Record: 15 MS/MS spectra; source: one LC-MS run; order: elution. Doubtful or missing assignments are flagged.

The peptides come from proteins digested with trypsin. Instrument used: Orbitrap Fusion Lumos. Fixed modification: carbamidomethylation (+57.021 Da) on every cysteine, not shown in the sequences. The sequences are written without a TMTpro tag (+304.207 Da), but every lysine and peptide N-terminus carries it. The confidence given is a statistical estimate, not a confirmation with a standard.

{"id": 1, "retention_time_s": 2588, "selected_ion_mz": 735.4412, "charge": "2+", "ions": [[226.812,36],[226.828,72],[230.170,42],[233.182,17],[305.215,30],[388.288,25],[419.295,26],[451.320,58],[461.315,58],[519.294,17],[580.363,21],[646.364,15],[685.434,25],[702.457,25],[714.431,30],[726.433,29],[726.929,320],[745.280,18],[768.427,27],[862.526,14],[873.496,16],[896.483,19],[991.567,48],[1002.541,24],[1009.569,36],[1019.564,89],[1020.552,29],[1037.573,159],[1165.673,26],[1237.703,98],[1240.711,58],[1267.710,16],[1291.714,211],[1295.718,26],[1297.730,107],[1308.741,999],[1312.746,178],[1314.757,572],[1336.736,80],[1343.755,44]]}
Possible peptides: {"RIQGMEK": "confident"}
Mass error: -0.2 ppm
Cleavages seen: 5 of 6
Annotation:
305.22  whole tag
451.32  y(1)
461.32  b(1)
580.36  y(2)
685.43  b(3)-NH3
702.46  b(3)
726.43  parent-H2O^2
726.93  parent-NH3^2
768.43  y(4)
873.50  b(5)-NH3
896.48  y(5)
991.57  a(6)
1002.54  b(6)-NH3
1009.57  y(6)
1019.56  b(6)

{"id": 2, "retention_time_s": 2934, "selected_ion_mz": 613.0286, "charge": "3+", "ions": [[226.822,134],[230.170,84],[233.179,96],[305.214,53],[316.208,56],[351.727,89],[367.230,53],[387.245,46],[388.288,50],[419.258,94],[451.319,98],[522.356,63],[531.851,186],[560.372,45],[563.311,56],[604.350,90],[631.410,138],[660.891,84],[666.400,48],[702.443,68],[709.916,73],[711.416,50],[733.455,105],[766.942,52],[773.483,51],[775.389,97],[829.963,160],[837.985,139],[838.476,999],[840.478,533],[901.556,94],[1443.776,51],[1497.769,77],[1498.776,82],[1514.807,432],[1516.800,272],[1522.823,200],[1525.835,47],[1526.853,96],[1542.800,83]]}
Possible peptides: {"NSGPDKLTLQR": "probable"}
Mass error: -4.1 ppm
Cleavages seen: 7 of 10
Annotation:
305.21  whole tag
419.26  b(1)
531.85  y(6)^2
563.31  b(3)
604.35  b(6)^2
660.89  b(7)^2
666.40  y(9)^2
709.92  y(10)^2
711.42  b(8)^2
775.39  b(5)

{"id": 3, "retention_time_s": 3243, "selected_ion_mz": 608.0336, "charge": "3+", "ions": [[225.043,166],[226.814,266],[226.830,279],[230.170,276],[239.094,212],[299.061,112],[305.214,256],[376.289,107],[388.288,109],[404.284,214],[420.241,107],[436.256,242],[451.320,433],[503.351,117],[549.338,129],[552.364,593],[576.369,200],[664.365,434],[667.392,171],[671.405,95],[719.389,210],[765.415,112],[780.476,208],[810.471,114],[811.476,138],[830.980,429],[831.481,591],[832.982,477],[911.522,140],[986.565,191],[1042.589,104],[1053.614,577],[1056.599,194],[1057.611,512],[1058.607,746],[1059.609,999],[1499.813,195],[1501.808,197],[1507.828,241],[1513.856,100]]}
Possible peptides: {"DLADKYGK": "probable"}
Mass error: -1.5 ppm
Cleavages seen: 4 of 7
Annotation:
305.21  whole tag
420.24  b(1)
451.32  y(1)
576.37  a(3)
671.41  y(3)
719.39  b(4)

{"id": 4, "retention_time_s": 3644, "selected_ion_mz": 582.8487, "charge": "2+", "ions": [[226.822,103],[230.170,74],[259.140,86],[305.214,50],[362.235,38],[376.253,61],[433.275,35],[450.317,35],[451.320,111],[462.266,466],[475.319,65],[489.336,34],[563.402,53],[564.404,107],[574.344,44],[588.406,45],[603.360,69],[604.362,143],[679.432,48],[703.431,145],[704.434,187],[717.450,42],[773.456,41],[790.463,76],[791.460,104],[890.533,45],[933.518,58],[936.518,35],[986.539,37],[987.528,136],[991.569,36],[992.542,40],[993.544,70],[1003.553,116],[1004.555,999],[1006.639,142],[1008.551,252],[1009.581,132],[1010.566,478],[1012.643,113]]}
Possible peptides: {"GLLDSVTR": "confident"}
Mass error: -0.5 ppm
Cleavages seen: 5 of 7
Annotation:
259.14  y(2)-NH3
305.21  whole tag
362.24  b(1)
462.27  y(4)
475.32  b(2)
588.41  b(3)
703.43  b(4)
790.46  b(5)

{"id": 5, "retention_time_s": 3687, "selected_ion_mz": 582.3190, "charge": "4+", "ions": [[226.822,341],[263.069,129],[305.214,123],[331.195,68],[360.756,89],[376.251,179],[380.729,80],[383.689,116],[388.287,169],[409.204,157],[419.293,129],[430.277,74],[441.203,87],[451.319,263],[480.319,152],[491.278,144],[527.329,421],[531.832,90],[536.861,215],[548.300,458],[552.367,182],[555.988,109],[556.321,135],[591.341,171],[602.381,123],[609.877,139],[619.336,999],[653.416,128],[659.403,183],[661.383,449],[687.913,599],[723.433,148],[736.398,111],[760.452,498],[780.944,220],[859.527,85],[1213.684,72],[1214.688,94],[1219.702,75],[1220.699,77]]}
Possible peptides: {"ADGAM[Oxidation]DAGNMLKPALAR": "confident"}
Mass error: +1.7 ppm
Cleavages seen: 13 of 16
Annotation:
263.07  int(M[Oxidation]D)
305.21  whole tag
376.25  b(1)
430.28  y(4)
480.32  y(6)^2
491.28  b(2)
527.33  y(5)
536.86  y(7)^2
548.30  b(3)
591.34  a(4)
602.38  y(8)^2
619.34  b(4)
659.40  y(9)^2
687.91  y(10)^2
723.43  y(11)^2
780.94  y(12)^2

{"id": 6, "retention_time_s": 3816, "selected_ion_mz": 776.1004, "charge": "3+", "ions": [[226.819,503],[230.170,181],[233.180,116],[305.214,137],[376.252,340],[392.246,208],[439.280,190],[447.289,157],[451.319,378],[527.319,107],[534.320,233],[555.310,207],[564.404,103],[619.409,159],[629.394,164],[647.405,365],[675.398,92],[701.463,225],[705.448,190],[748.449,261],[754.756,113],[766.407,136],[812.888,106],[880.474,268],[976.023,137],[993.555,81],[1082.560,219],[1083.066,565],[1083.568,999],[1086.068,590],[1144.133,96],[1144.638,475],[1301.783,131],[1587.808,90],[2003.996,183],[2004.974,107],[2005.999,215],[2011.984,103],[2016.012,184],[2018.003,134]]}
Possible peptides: {"AFNEMQPIVDRQAAK": "probable"}
Mass error: +1.4 ppm
Cleavages seen: 5 of 14
Annotation:
305.21  whole tag
376.25  b(1)
439.28  y(5)^2
451.32  y(1)
766.41  b(4)
976.02  y(14)^2
1301.78  y(9)

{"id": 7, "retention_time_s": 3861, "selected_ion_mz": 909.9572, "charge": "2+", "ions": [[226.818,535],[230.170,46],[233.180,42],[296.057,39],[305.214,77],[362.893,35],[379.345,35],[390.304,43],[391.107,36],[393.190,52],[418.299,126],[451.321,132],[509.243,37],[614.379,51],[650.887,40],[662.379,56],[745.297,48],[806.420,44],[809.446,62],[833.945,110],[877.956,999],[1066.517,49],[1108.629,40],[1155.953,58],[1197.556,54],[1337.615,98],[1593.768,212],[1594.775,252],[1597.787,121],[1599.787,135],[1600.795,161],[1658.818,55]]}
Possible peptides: {"LGM[Oxidation]MTTVSGVEMSR": "probable"}
Mass error: -0.6 ppm
Cleavages seen: 4 of 13
Annotation:
305.21  whole tag
390.30  a(1)
393.19  y(3)
418.30  b(1)
877.96  parent-CH4SO^2
1066.52  y(10)
1197.56  y(11)
1337.62  y(13)-CH4SO

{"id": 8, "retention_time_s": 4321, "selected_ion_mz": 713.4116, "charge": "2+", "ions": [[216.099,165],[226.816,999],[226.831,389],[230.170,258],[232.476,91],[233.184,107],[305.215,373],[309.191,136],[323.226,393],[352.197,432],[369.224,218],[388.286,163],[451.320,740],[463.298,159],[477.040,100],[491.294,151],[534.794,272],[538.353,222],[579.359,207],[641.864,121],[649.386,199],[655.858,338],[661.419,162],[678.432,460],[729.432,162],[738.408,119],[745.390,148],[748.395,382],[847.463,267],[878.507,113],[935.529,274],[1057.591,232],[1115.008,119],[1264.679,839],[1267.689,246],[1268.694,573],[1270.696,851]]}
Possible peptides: {"WGAEVPLPPR": "confident"}
Mass error: -1.0 ppm
Cleavages seen: 5 of 9
Annotation:
305.22  whole tag
352.20  y(3)-NH3
369.22  y(3)
463.30  a(1)
491.29  b(1)
579.36  y(5)
678.43  y(6)
748.40  b(4)
847.46  b(5)
878.51  y(8)
935.53  y(9)
1057.59  b(7)

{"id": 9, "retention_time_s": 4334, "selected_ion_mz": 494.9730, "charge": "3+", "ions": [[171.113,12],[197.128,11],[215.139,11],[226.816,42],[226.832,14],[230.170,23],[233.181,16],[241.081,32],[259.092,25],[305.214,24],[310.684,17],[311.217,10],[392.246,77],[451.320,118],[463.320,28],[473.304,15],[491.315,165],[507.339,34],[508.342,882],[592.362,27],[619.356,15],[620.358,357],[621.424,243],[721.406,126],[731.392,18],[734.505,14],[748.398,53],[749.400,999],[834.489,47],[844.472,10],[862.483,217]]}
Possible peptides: {"SVEEILGK": "confident"}
Mass error: +1.4 ppm
Cleavages seen: 7 of 7
Annotation:
171.11  int(LG)
241.08  int(EE-H2O)
259.09  int(EE)
305.21  whole tag
311.22  y(3)^2
392.25  b(1)
451.32  y(1)
463.32  a(2)
473.30  b(2)-H2O
491.32  b(2)
508.34  y(2)
592.36  a(3)
620.36  b(3)
621.42  y(3)
721.41  a(4)
731.39  b(4)-H2O
734.51  y(4)
749.40  b(4)
834.49  a(5)
844.47  b(5)-H2O
862.48  b(5)

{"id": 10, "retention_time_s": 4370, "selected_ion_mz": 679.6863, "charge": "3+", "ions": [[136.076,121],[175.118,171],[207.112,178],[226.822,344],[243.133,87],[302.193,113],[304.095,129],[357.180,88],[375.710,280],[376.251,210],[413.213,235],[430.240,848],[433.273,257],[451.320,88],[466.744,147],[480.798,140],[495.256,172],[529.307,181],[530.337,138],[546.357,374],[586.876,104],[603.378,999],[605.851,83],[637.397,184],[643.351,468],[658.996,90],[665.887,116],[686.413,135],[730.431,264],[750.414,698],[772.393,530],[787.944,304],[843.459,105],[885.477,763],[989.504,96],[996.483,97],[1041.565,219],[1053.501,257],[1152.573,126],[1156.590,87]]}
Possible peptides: {"AGLGM[Oxidation]MDGVLENVPSAR": "confident"}
Mass error: +0.8 ppm
Cleavages seen: 14 of 16
Annotation:
175.12  y(1)
207.11  y(4)-NH3^2
243.13  int(LE)
304.10  int(MDG)
376.25  b(1)
413.21  y(4)-NH3
430.24  y(4)
433.27  b(2)
529.31  y(5)
546.36  b(3)
603.38  b(4)
643.35  y(6)
686.41  b(5)-CH4SO
750.41  b(5)
772.39  y(7)
885.48  y(8)
989.50  b(8)-CH4SO
996.48  b(7)
1041.57  y(10)
1053.50  b(8)
1152.57  b(9)
1156.59  y(11)

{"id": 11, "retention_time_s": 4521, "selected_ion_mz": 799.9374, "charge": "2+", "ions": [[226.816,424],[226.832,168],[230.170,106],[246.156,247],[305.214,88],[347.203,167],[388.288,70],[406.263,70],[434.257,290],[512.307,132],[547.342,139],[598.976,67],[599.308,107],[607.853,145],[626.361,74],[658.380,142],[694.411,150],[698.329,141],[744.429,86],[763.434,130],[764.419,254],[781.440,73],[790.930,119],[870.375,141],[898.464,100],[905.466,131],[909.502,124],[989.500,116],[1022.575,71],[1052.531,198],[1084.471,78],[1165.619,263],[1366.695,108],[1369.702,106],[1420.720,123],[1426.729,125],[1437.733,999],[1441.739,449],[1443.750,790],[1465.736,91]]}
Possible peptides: {"EIFSQLTEATR": "confident"}
Mass error: -2.1 ppm
Cleavages seen: 7 of 10
Annotation:
305.21  whole tag
347.20  y(3)
406.26  a(1)
434.26  b(1)
547.34  b(2)
694.41  b(3)
763.43  b(4)-H2O
781.44  b(4)
790.93  parent-H2O^2
905.47  y(8)
909.50  b(5)
1022.58  b(6)
1052.53  y(9)
1165.62  y(10)

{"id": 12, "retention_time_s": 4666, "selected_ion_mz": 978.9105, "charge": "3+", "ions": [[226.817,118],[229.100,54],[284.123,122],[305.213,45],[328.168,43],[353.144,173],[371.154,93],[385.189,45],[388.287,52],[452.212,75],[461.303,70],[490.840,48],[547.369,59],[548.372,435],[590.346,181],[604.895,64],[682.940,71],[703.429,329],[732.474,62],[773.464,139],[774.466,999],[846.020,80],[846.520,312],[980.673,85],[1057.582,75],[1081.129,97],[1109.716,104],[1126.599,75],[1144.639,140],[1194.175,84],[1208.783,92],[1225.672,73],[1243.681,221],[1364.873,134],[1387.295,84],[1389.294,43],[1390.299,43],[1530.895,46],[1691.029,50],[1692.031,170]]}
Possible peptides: {"GVELAPGESVPMVGVVEKPK": "confident"}
Mass error: +0.5 ppm
Cleavages seen: 12 of 19
Annotation:
229.10  int(PM)
284.12  int(PGE)
305.21  whole tag
328.17  int(VPM)
371.15  int(PGES)
385.19  int(PMVG)
461.30  b(2)
490.84  y(3)^2
548.37  y(2)
590.35  b(3)
604.90  y(5)^2
682.94  y(7)^2
703.43  b(4)
732.47  y(8)^2
774.47  b(5)
846.52  y(10)^2
980.67  y(3)
1057.58  b(8)
1081.13  y(15)^2
1109.72  y(4)
1126.60  b(9)-H2O
1194.18  b(18)^2
1208.78  y(5)
1225.67  b(10)-H2O
1243.68  b(10)
1364.87  y(7)
1692.03  y(10)

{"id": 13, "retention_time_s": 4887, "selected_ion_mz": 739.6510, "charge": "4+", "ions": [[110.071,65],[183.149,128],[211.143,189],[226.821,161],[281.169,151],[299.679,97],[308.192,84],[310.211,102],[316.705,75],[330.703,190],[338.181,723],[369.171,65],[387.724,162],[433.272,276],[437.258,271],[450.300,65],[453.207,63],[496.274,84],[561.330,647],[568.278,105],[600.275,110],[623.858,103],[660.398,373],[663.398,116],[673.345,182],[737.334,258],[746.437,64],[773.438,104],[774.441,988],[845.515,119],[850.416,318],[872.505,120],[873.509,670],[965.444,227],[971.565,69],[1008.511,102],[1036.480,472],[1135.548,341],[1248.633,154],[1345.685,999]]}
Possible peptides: {"TGTVLTAVLQDHGTLAEHDIYIAGR": "possible"}
Annotation:
110.07  immonium H
663.40  b(4)
Probable co-eluting peptide: QQVNVPLVADIHFDYR/3 at m/z 740.07, with y(2) 338.18, y(3) 453.21, b(2) 561.33, y(4) 600.28, b(3) 660.40, y(5) 737.33, b(4) 774.44, y(6) 850.42, b(5) 873.51, y(7) 965.44, y(8) 1036.48, y(9) 1135.55, y(10) 1248.63, y(11) 1345.69

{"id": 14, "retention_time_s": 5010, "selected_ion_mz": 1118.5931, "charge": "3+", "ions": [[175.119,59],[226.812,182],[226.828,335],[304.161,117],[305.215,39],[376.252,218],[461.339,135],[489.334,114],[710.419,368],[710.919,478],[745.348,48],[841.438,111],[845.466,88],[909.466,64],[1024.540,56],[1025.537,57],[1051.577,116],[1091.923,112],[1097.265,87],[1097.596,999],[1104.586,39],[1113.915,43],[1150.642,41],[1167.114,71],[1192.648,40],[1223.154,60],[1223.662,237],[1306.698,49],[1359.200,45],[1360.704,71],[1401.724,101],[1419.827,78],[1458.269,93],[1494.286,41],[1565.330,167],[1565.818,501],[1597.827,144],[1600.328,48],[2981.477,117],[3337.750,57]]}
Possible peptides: {"AIM[Oxidation]ASDLGLNPNSAGSDIRVPLPPLTEER": "probable"}
Mass error: -1.4 ppm
Cleavages seen: 11 of 28
Annotation:
175.12  y(1)
304.16  y(2)
305.22  whole tag
376.25  b(1)
461.34  a(2)
489.33  b(2)
710.42  y(12)^2
710.92  y(12)^2+i
841.44  y(7)
845.47  b(6)-CH4SO
909.47  b(6)
1024.54  y(19)^2
1051.58  y(9)
1097.27  parent-CH4SO^3
1150.64  y(10)
1192.65  b(9)
1223.15  y(23)^2
1306.70  b(10)
1419.83  y(12)

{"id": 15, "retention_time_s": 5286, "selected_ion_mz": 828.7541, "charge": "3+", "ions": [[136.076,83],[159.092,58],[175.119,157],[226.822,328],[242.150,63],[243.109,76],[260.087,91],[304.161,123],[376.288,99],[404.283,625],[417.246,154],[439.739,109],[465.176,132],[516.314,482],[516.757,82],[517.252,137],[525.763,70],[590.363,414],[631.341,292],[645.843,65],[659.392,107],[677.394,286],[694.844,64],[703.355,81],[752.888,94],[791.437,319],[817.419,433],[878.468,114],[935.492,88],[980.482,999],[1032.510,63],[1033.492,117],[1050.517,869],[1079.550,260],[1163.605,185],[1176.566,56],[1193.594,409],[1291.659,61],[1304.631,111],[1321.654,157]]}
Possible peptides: {"VWSNSGDLQNVYWDVLER": "confident"}
Mass error: -0.0 ppm
Cleavages seen: 17 of 17
Annotation:
136.08  immonium Y
159.09  immonium W
175.12  y(1)
242.15  int(LQ)
243.11  int(QN)
260.09  int(SGD)
304.16  y(2)
376.29  a(1)
404.28  b(1)
417.25  y(3)
465.18  int(YWD)
516.31  y(4)
590.36  b(2)
631.34  y(5)
677.39  b(3)
791.44  b(4)
817.42  y(6)
878.47  b(5)
935.49  b(6)
980.48  y(7)
1032.51  b(7)-H2O
1033.49  b(7)-NH3
1050.52  b(7)
1079.55  y(8)
1163.61  b(8)
1176.57  y(9)-NH3
1193.59  y(9)
1291.66  b(9)
1304.63  y(10)-NH3
1321.65  y(10)